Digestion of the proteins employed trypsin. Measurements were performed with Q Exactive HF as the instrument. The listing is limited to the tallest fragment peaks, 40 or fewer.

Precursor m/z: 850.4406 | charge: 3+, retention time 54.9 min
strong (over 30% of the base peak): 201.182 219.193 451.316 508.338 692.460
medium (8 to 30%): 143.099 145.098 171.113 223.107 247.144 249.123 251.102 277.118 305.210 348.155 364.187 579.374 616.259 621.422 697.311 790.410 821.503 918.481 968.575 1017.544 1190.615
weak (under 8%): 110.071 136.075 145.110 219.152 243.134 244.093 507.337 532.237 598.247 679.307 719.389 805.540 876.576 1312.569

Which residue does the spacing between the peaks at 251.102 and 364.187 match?
The distance between the peaks is 113.085, which fits the residue mass of leucine or isoleucine (L/I), 113.084.

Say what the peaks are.
451.316: y1 +K(itraq8)
508.338: y2 +G
621.422: y3 +L
692.460: y4 +A
821.503: y5 +E
968.575: y6 +F
251.102: b2 +SY
364.187: b3 +I
697.311: b6 +EGF
1312.569: b12
918.481: y15-NH3++
532.237: b5-H2O
679.307: b6-H2O
223.107: a2
171.113: int. VA
243.134: int. IE
244.093: int. QD
247.144: int. FV
249.123: int. FE-CO
277.118: int. FE
348.155: int. FEA
136.075: immonium Y
305.210: cleaved tag

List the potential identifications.
SYIEGFVASQDDVAVFEALGK(itraq8)
Estimated confidence: firm, 99%

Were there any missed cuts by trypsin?
No.

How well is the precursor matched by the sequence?
The computed m/z is 850.4407; the error is therefore -0.2 ppm.

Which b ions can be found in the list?
b2, b3, b6 and b12.